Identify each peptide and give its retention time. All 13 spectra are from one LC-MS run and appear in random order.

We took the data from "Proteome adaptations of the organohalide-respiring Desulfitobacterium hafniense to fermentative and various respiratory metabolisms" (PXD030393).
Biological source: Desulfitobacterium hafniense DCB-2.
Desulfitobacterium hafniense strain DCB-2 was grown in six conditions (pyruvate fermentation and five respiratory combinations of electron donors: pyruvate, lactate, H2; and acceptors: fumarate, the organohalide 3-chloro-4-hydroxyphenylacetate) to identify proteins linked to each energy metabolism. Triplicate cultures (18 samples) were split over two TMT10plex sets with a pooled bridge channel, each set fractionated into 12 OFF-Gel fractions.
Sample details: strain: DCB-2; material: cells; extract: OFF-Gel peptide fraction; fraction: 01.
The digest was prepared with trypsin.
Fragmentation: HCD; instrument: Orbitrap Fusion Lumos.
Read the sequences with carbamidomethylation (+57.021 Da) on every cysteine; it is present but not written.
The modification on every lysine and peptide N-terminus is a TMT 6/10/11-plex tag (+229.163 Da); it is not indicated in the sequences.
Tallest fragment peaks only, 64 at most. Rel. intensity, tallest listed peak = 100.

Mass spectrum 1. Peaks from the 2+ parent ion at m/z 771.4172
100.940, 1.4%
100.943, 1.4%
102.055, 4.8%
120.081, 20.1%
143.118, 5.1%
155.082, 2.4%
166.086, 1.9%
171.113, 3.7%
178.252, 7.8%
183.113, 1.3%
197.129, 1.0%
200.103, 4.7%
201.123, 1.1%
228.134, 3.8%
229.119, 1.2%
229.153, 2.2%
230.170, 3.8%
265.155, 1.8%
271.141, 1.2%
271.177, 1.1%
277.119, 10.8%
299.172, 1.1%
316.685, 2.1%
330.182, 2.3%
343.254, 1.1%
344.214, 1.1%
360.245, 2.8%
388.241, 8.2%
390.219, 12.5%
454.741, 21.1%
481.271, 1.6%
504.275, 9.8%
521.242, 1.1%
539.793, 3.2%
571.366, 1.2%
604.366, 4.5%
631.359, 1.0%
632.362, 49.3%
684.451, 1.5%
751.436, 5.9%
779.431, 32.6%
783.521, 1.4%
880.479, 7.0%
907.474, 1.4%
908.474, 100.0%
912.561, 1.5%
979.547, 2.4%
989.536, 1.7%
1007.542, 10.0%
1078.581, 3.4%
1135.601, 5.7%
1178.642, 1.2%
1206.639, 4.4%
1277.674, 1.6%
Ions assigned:
102.055,Imm-E
120.081,Imm-F
143.118,int VA-CO
166.086,y1
171.113,int VA
200.103,int AGA
201.123,int EV-CO
228.134,int VAG
229.119,int EV
230.170,intact tag
265.155,y2
271.141,int AGAA
277.119,int FE
299.172,int VAGA
360.245,a2
388.241,b2
521.242,int PFFE
604.366,a4
632.362,b4
751.436,a5
779.431,b5
880.479,a6
908.474,b6
979.547,a7
989.536,b7-H2O
1007.542,b7
1078.581,b8
1135.601,b9
1178.642,a10
1206.639,b10
1277.674,b11
Peptide: GTPFFEVAGAAVF
ID confidence: 99%
RT: 125.8 min

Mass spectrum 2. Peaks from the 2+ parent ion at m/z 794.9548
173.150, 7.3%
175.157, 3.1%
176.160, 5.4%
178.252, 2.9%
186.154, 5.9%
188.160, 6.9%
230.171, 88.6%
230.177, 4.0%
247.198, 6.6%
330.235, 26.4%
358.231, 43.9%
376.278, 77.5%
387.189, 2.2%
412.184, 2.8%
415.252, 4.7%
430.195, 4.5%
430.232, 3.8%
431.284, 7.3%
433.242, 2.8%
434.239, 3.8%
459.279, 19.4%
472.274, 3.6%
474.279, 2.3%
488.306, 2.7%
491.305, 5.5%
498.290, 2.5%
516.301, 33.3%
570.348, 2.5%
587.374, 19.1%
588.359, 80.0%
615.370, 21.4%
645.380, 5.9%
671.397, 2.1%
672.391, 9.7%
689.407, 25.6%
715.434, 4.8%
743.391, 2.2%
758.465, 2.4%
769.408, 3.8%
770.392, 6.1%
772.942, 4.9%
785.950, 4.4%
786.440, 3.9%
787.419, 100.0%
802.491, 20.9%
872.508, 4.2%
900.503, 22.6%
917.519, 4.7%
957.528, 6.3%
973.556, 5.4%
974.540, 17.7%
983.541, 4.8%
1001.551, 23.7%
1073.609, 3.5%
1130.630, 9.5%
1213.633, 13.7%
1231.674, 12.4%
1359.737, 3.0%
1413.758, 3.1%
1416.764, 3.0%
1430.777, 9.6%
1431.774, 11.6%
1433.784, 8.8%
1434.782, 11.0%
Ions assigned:
230.171,intact tag
330.235,a1
358.231,b1
376.278,y1
387.189,int GDIT
431.284,a2
459.279,b2
474.279,y2-NH3
488.306,a3
491.305,y2
498.290,b3-H2O
516.301,b3
570.348,y3-H2O
587.374,a4
588.359,y3
615.370,b4
671.397,y4-H2O
672.391,b5
689.407,y4
769.408,b6-H2O
770.392,b6-NH3
785.950,precursor-H2O 2+
786.440,precursor-NH3 2+
787.419,b6
802.491,y5
872.508,a7
900.503,b7
917.519,y6
973.556,a8
974.540,y7
983.541,b8-H2O
1001.551,b8
1073.609,y8
1130.630,y9
1213.633,b10
1231.674,y10
Peptide: QTGVGDITPDK
ID confidence: 99%
RT: 70.3 min

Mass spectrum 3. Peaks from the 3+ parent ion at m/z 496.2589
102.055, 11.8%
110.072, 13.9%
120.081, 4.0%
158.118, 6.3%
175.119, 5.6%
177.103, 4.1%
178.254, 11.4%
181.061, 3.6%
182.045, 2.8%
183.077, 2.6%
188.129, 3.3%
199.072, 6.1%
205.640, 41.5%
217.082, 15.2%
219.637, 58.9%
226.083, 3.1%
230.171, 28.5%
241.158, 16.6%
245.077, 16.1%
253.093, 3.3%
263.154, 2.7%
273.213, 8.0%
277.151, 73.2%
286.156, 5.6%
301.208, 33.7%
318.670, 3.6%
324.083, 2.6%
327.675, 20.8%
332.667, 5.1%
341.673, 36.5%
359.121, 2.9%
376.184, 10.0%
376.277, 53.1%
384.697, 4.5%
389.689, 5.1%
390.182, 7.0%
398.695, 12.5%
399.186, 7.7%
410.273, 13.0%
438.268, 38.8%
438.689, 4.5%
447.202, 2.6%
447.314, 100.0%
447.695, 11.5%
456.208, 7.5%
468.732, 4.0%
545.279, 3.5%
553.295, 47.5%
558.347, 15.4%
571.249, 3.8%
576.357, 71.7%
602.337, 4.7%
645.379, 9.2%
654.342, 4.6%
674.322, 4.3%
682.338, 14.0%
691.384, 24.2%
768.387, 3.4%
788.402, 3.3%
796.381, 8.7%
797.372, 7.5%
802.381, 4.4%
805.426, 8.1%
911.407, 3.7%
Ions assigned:
102.055,Imm-E
110.072,Imm-H
217.082,int DE-CO
219.637,b2 2+
230.171,intact tag
245.077,int DE
253.093,int HD
273.213,a1
277.151,b3 2+
301.208,b1
332.667,b4-H2O 2+
341.673,b4 2+
359.121,int DEN
376.277,y1
389.689,b5-H2O 2+
390.182,b5-NH3 2+
398.695,b5 2+
410.273,a2
438.268,b2
447.202,b6-H2O 2+
447.314,y2
447.695,b6-NH3 2+
456.208,b6 2+
553.295,b3
558.347,y3-H2O
576.357,y3
654.342,a4
682.338,b4
691.384,y4
768.387,a5
788.402,y5-NH3
796.381,b5
805.426,y5
911.407,b6
Peptide: AHDENN(+0.98)EAK
ID confidence: 99%
RT: 39.5 min

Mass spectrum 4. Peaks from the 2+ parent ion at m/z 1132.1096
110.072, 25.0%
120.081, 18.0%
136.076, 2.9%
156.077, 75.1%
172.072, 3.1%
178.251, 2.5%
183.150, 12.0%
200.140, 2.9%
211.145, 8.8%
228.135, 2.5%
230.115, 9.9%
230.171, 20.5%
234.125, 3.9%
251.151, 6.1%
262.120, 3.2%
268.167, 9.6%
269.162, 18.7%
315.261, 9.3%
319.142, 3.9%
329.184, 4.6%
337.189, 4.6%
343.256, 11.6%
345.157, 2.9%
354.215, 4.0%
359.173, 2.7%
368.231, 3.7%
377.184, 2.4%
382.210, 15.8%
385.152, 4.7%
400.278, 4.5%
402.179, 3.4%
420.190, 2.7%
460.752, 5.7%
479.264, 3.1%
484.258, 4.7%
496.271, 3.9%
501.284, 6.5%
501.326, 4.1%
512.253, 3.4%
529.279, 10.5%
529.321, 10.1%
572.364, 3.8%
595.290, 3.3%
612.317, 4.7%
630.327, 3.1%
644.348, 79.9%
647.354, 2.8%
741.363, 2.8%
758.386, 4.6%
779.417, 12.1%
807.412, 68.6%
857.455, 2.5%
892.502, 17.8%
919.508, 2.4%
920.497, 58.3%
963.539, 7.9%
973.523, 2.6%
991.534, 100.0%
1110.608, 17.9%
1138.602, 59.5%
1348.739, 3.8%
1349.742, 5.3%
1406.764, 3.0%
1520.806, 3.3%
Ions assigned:
110.072,Imm-H
120.081,Imm-F
136.076,Imm-Y
156.077,y1
172.072,int GN
183.150,int PL-CO
200.140,int QV-CO
211.145,int PL
228.135,int QV
230.115,int TQ
230.171,intact tag
234.125,int NF-CO
251.151,y2-H2O
262.120,int NF
268.167,int PLG
269.162,y2
315.261,a1
319.142,int GNF
329.184,int TQV
343.256,b1
359.173,int FTQ-H2O
368.231,y3
377.184,int FTQ
382.210,int PLGN
400.278,b2
420.190,int GNFT
479.264,y4-NH3
501.326,a3
529.279,int PLGNF
529.321,b3
630.327,int PLGNFT
644.348,b4
779.417,a5
807.412,b5
892.502,a6
920.497,b6
963.539,a7
973.523,b7-H2O
991.534,b7
1110.608,a8
1138.602,b8
1348.739,b10
1349.742,b10 13C
Peptide: IGEDYIAFPLGNFTQVIH
ID confidence: 99%
RT: 124.4 min

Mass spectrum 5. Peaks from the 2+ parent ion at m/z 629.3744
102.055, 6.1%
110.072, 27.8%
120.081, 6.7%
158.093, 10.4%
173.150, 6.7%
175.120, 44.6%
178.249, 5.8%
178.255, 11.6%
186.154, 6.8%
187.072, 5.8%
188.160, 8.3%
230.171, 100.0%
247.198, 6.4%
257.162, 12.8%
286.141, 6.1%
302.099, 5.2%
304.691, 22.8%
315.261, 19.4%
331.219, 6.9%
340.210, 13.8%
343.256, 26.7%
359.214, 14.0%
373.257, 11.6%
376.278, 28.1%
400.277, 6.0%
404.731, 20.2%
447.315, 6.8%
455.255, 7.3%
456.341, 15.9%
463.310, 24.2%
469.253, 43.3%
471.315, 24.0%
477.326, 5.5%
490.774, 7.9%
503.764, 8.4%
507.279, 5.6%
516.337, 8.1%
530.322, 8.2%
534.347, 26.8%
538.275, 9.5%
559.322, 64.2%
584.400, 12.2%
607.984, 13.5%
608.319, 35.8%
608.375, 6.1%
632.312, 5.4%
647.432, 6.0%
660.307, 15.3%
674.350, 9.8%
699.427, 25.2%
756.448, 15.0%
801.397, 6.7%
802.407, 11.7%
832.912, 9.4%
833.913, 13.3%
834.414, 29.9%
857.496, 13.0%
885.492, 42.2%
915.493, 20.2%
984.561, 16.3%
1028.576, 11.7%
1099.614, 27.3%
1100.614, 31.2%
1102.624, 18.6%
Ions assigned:
102.055,Imm-E
158.093,y1-NH3
175.120,y1
230.171,intact tag
257.162,y2-NH3
286.141,int GEV
302.099,int N(+0.98)GE
315.261,a1
343.256,b1
373.257,y3
456.341,b2
559.322,y5
584.400,b3
674.350,y6
699.427,b4
756.448,b5
802.407,y7
857.496,a6
885.492,b6
915.493,y8
984.561,b7
Peptide: LIQN(+0.98)GEVVR
ID confidence: 99%
RT: 74.8 min

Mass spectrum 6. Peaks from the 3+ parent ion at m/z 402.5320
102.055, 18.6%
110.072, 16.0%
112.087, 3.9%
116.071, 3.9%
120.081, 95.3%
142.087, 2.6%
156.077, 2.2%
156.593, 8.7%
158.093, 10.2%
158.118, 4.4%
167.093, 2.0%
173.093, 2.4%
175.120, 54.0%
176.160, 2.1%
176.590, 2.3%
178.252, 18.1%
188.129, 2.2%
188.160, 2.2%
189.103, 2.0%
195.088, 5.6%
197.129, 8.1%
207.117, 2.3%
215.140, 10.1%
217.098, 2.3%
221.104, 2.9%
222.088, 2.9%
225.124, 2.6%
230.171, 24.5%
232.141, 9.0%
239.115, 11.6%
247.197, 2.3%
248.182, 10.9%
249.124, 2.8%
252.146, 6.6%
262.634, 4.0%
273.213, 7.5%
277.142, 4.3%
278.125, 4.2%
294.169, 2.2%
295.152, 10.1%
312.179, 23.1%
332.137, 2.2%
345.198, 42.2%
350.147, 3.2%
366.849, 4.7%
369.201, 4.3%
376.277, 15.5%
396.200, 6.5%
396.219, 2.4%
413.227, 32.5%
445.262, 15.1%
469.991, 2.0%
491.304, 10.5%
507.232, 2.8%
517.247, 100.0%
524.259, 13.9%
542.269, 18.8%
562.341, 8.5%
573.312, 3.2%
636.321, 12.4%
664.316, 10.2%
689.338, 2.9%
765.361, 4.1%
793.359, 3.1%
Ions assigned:
102.055,Imm-E
110.072,Imm-H
112.087,Imm-R-NH3
120.081,Imm-F
156.593,y2 2+
158.093,y1-NH3
175.120,y1
207.117,y3 2+
221.104,int TH-H2O
230.171,intact tag
239.115,int TH
262.634,y4-H2O 2+
294.169,y2-H2O
295.152,y2-NH3
312.179,y2
345.198,b1
396.200,y3-NH3
413.227,y3
507.232,b7-H2O 2+
517.247,b3
524.259,y4-H2O
542.269,y4
636.321,a4
664.316,b4
689.338,y5
765.361,a5
793.359,b5
Peptide: N(+0.98)GDFETHR
ID confidence: 99%
RT: 46.4 min

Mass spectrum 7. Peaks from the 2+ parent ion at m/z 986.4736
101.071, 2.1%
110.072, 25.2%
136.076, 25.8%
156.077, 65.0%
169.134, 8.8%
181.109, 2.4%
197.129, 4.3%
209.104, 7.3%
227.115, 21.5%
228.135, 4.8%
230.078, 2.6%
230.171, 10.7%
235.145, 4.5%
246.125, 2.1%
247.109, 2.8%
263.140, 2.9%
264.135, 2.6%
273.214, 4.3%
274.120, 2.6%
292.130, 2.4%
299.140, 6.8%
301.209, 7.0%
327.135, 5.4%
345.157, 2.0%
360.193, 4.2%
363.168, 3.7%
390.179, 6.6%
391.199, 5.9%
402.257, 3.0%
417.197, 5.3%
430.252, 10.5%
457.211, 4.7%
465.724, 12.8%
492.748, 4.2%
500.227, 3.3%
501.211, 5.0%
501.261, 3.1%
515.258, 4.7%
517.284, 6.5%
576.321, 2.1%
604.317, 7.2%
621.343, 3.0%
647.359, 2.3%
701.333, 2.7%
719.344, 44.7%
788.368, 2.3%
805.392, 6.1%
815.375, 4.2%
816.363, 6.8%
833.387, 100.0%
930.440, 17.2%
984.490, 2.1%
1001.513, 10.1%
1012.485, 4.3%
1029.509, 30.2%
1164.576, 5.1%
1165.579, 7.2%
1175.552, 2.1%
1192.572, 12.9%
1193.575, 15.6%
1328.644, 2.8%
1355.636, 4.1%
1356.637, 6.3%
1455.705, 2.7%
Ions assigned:
101.071,Imm-Q
110.072,Imm-H
136.076,Imm-Y
156.077,y1
169.134,int PV-CO
197.129,int PV
209.104,y2-H2O
227.115,y2
228.135,int VQ
230.078,int DN
230.171,intact tag
235.145,int VY-CO
263.140,int VY
264.135,int QY-CO
273.214,a1
292.130,int QY
299.140,int YY-CO
301.209,b1
327.135,int YY
360.193,int PVY
363.168,int QYA
390.179,y3
391.199,int YVQ
402.257,a2
430.252,b2
500.227,y4-H2O
501.211,y4-NH3
517.284,b3
576.321,a4
604.317,b4
701.333,b5-H2O
719.344,b5
805.392,a6
815.375,b6-H2O
816.363,b6-NH3
833.387,b6
930.440,b7
1001.513,a8
1012.485,b8-NH3
1029.509,b8
1164.576,a9
1165.579,a9 13C
1175.552,b9-NH3
1192.572,b9
1193.575,b9 13C
1355.636,b10
1356.637,b10 13C
Peptide: AESSDNPVYYVQYAH
ID confidence: 99%
RT: 83.6 min

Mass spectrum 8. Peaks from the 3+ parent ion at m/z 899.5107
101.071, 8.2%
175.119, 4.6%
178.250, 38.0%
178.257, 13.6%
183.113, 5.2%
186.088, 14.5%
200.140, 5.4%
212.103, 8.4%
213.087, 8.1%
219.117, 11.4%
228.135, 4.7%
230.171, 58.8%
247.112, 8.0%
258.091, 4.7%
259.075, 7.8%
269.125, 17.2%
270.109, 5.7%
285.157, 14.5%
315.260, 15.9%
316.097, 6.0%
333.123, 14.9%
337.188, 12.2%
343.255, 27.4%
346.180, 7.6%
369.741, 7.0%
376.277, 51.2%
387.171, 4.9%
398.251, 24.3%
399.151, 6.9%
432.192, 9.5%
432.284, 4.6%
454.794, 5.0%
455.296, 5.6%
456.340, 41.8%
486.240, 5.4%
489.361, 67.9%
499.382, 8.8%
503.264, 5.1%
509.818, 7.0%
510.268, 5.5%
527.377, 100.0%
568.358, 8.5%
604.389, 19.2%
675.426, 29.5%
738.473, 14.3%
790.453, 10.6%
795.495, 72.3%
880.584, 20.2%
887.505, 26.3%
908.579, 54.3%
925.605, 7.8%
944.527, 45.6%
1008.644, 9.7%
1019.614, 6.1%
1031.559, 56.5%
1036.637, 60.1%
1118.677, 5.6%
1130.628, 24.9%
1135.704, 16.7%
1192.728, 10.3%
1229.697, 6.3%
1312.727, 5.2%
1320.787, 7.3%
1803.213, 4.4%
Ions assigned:
101.071,Imm-Q
186.088,int GQ
200.140,int QV-CO
212.103,int PN
213.087,int PD
219.117,int M(+15.99)V-CO
228.135,int QV
230.171,intact tag
247.112,int M(+15.99)V
269.125,int PNG
270.109,int GPD
285.157,int NGL
315.260,a1
333.123,int GQM(+15.99)
343.255,b1
346.180,int M(+15.99)VV
376.277,y1
399.151,int PDAD
432.192,int VGQM(+15.99)
456.340,b2
489.361,y2
499.382,a3
510.268,int PNGLQ
527.377,b3
604.389,y3
675.426,y4
738.473,b5
790.453,y5
795.495,b6
880.584,a7
887.505,y6
908.579,b7
944.527,y7
1008.644,a8
1019.614,b8-NH3
1031.559,y8
1036.637,b8
1118.677,b9-NH3
1130.628,y9
1135.704,b9
1192.728,b10
1229.697,y10
1312.727,y11-CH4SO
1320.787,b11
Peptide: ILAPNGLQVGQM(+15.99)VVSGPDADIK
ID confidence: 99%
RT: 103.3 min

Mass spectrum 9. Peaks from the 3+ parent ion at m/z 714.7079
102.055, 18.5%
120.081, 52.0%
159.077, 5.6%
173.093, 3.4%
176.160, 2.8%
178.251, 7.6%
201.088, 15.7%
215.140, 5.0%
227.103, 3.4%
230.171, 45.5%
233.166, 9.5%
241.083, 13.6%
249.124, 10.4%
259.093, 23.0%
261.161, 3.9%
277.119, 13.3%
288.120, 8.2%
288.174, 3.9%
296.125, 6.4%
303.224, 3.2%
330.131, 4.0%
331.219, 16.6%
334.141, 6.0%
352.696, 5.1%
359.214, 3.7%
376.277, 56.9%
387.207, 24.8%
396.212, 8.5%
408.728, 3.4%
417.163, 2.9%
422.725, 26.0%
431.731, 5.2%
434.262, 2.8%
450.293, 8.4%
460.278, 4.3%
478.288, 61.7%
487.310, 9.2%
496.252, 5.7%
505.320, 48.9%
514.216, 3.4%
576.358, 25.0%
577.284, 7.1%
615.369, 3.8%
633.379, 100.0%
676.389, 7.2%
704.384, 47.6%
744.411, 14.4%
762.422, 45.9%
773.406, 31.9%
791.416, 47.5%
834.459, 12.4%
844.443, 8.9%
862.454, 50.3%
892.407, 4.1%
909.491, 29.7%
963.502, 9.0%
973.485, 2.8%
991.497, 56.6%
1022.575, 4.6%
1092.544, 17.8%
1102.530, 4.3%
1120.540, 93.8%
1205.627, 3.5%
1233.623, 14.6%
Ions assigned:
102.055,Imm-E
120.081,Imm-F
159.077,int SA
173.093,int AE-CO
201.088,int AE
227.103,int PE
230.171,intact tag
233.166,int LF-CO
241.083,int EE-H2O
249.124,int FE-CO
259.093,int EE
261.161,int LF
277.119,int FE
288.120,int ESA
303.224,a1
330.131,int AEE
331.219,b1
334.141,int FEG
376.277,y1
417.163,int ESAE
450.293,a2
460.278,b2-H2O
478.288,b2
487.310,y2-H2O
505.320,y2
514.216,int PESAE
576.358,y3
615.369,y4-H2O
633.379,y4
676.389,a4
704.384,b4
744.411,y5-H2O
762.422,y5
773.406,b5-H2O
791.416,b5
834.459,a6
844.443,b6-H2O
862.454,b6
909.491,y6
963.502,a7
973.485,b7-H2O
991.497,b7
1022.575,y7
1092.544,a8
1102.530,b8-H2O
1120.540,b8
1205.627,a9
1233.623,b9
Peptide: TFPESAEELFEGAEK
ID confidence: 99%
RT: 107.3 min

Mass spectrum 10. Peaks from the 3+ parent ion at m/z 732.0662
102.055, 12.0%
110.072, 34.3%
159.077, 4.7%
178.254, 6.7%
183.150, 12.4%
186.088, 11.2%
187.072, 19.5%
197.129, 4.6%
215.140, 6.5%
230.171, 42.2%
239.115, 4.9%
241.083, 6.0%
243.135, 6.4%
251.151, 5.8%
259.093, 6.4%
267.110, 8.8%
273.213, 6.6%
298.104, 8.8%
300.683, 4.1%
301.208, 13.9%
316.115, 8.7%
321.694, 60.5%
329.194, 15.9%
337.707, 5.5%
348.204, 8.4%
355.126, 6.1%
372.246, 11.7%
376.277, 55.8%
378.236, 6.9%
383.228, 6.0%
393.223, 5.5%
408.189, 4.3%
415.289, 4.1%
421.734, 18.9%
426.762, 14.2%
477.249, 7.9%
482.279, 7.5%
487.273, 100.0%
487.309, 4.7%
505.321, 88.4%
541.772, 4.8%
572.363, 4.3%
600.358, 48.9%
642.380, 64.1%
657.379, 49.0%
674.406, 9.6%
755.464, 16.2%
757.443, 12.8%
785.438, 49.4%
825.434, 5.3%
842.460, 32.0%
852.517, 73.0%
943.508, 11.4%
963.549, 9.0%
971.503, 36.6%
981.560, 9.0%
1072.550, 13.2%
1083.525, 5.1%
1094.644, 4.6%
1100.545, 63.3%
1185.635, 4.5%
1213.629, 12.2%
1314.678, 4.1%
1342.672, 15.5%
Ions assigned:
102.055,Imm-E
110.072,Imm-H
159.077,int AD-CO
186.088,int GQ
187.072,int AD
215.140,int EL-CO
230.171,intact tag
239.115,int HE-CO
241.083,int EE-H2O
243.135,int EL
251.151,int LH
259.093,int EE
267.110,int HE
273.213,a1
298.104,int GEE-H2O
301.208,b1
316.115,int GEE
321.694,y3 2+
348.204,int PLH
372.246,b2
376.277,y1
378.236,y4 2+
426.762,y5 2+
477.249,int EPLH
482.279,y6-H2O 2+
487.273,b3
487.309,y2-H2O
505.321,y2
572.363,a4
600.358,b4
642.380,y3
657.379,b5
755.464,y4
757.443,a6
785.438,b6
825.434,b7-NH3
842.460,b7
852.517,y5
943.508,a8
963.549,y6-H2O
971.503,b8
981.560,y6
1072.550,a9
1083.525,b9-NH3
1094.644,y7
1100.545,b9
1185.635,a10
1213.629,b10
1314.678,a11
1342.672,b11
Peptide: AADLGQGEELEPLHEK
ID confidence: 99%
RT: 79.1 min

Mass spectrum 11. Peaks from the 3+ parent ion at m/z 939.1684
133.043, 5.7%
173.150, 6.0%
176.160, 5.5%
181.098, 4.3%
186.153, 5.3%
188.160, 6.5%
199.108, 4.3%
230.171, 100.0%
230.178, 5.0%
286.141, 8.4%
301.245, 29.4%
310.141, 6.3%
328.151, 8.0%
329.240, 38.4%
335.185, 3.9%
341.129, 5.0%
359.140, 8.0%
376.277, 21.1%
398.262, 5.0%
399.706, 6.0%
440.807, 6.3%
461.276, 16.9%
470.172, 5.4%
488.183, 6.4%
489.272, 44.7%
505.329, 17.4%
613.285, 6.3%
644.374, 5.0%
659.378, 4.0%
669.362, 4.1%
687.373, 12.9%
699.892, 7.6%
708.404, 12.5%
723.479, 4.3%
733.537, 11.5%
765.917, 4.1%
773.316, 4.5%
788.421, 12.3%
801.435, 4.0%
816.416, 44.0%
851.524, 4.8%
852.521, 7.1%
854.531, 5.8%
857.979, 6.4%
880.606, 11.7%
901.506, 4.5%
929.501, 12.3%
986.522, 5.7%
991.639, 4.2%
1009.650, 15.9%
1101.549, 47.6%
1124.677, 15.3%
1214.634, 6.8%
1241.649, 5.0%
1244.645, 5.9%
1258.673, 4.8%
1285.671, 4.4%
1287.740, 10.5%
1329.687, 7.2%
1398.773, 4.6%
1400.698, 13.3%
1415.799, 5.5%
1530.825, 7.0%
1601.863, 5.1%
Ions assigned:
133.043,Imm-C(cam)
181.098,int PT-H2O
199.108,int PT
230.171,intact tag
286.141,int LGD
301.245,a1
310.141,int PTE-H2O
328.151,int PTE
329.240,b1
341.129,int CPT-H2O
359.140,int CPT
376.277,y1
440.807,y3 2+
461.276,a2
488.183,int CPTE
489.272,b2
505.329,y4 2+
613.285,int PTELGD
644.374,y6 2+
659.378,a4
669.362,b4-H2O
687.373,b4
699.892,y7-NH3 2+
708.404,y7 2+
733.537,y2
765.917,y8 2+
788.421,a5
801.435,y9 2+
816.416,b5
857.979,y10 2+
880.606,y3
901.506,a6
929.501,b6
986.522,b7
991.639,y4-H2O
1009.650,y4
1101.549,b8
1124.677,y5
1214.634,b9
1285.671,b10
1287.740,y6
1398.773,y7-NH3
1400.698,b11
1415.799,y7
1530.825,y8
1601.863,y9
Peptide: VCPTELGDLADQYDEFKK
ID confidence: 99%
RT: 101.8 min

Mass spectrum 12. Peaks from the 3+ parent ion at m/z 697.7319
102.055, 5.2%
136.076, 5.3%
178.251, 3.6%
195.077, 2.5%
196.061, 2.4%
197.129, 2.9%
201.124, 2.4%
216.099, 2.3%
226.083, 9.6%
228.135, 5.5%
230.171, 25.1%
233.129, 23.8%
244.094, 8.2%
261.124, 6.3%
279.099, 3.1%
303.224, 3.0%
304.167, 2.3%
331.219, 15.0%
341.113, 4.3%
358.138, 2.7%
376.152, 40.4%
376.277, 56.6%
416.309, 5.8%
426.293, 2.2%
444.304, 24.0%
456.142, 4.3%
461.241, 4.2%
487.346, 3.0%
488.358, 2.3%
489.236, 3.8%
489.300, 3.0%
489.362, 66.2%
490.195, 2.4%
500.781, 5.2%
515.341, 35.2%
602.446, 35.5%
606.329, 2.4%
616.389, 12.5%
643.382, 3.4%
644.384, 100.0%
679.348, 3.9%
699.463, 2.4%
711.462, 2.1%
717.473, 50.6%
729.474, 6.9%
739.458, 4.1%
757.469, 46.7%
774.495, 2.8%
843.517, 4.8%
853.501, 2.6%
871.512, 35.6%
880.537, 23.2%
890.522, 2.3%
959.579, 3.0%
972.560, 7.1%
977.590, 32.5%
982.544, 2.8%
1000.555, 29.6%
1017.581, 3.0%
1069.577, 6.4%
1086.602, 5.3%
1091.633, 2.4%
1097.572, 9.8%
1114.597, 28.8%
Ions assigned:
102.055,Imm-E
136.076,Imm-Y
216.099,int NE-CO
226.083,int NE-H2O
228.135,int LN
230.171,intact tag
233.129,int PY-CO
244.094,int NE
261.124,int PY
279.099,int YD
303.224,a1
331.219,b1
358.138,int NEN
376.152,int PYD
376.277,y1
416.309,a2
426.293,b2-H2O
444.304,b2
487.346,a3
489.236,int PYDI
489.300,y6 2+
489.362,y2
490.195,int NPYD
515.341,b3
602.446,y3
616.389,a4
644.384,b4
699.463,y4-H2O
717.473,y4
729.474,a5
739.458,b5-H2O
757.469,b5
843.517,a6
853.501,b6-H2O
871.512,b6
880.537,y5
959.579,y6-H2O
972.560,a7
977.590,y6
982.544,b7-H2O
1000.555,b7
1086.602,a8
1091.633,y7
1097.572,b8-NH3
1114.597,b8
Peptide: TIAELNENPYDILK
ID confidence: 99%
RT: 105.7 min

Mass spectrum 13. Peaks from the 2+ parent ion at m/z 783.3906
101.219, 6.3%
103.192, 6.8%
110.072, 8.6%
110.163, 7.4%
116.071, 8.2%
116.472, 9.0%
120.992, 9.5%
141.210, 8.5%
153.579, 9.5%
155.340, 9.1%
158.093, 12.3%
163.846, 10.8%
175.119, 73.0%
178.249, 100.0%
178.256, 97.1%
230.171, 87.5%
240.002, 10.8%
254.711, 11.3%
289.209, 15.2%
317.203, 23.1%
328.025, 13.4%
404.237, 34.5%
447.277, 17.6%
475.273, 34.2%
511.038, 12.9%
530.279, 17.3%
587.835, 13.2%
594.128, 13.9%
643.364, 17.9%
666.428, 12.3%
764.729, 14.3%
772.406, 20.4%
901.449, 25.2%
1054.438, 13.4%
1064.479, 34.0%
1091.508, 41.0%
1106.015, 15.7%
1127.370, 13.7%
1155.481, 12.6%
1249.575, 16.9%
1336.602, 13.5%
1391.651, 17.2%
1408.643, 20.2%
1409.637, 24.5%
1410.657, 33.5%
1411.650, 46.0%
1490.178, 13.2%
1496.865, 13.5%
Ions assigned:
158.093,y1-NH3
175.119,y1
230.171,intact tag
289.209,a1
317.203,b1
404.237,b2
447.277,a3
475.273,b3
643.364,b5
772.406,b6
901.449,b7
1064.479,b8
1091.508,y9
1249.575,y11
1391.651,b11
Peptide: SSAPAEEM(+31.99)LVDR
ID confidence: 90%
RT: 66.1 min